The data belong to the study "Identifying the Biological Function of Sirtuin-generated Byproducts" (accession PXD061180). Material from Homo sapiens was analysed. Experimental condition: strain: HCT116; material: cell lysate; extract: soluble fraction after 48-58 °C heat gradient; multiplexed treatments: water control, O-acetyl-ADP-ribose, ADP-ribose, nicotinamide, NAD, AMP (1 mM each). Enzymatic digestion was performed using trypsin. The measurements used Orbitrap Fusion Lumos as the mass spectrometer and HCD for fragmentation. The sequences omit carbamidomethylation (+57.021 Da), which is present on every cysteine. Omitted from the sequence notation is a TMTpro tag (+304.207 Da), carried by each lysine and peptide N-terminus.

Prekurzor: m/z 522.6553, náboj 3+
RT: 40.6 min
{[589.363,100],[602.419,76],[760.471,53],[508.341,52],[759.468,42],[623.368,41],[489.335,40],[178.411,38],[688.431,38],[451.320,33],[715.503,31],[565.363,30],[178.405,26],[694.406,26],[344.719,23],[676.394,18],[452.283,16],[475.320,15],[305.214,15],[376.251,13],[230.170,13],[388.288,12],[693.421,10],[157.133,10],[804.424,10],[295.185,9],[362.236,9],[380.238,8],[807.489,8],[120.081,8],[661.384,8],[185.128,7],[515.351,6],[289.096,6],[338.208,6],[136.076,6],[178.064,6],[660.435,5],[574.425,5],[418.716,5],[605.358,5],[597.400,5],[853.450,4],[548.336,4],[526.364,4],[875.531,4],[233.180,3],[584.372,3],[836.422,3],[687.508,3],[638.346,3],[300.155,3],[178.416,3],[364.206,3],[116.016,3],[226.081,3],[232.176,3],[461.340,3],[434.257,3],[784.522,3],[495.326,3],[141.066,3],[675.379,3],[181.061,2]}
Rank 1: GLNVAEVQK [98%]
Modifications: only the fixed ones
Elemental formula: C57[13C]14H122N14[15N]4O20
Error: +0.4 ppm
Explained intensity: 28%
Bonds covered: 6 of 8
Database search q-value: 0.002
Protein match: Slit homolog 1 protein (SLIT1, O75093)
Precursor neutral mass: 1564.944 Da
Fragment matches: 300.16 = internal VAE, 305.21 = tag ion, 362.24 = b1, 451.32 = y1, 475.32 = b2, 589.36 = b3, 660.44 = y3-H2O, 688.43 = b4, 759.47 = b5, 807.49 = y4